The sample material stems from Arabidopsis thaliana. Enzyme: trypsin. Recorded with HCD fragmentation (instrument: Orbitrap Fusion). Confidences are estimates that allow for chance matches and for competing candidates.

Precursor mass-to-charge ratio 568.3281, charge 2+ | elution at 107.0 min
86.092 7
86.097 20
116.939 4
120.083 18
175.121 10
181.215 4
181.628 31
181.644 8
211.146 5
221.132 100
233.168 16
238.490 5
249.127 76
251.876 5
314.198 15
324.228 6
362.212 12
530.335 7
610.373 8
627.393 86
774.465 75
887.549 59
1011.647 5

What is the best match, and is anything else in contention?
TFIFPILER
ID confidence: almost certain, 99%

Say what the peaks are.
immonium L/I	86.097
immonium F	120.083
y1	175.121
int PI	211.146
a2	221.132
b2	249.127
y5++	314.198
b3	362.212
y4	530.335
y5-NH3	610.373
y5	627.393
y6	774.465
y7	887.549

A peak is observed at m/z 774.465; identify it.
You are looking at y6 at m/z 774.465, which corresponds to the last 6 residues (FPILER), charge 1+.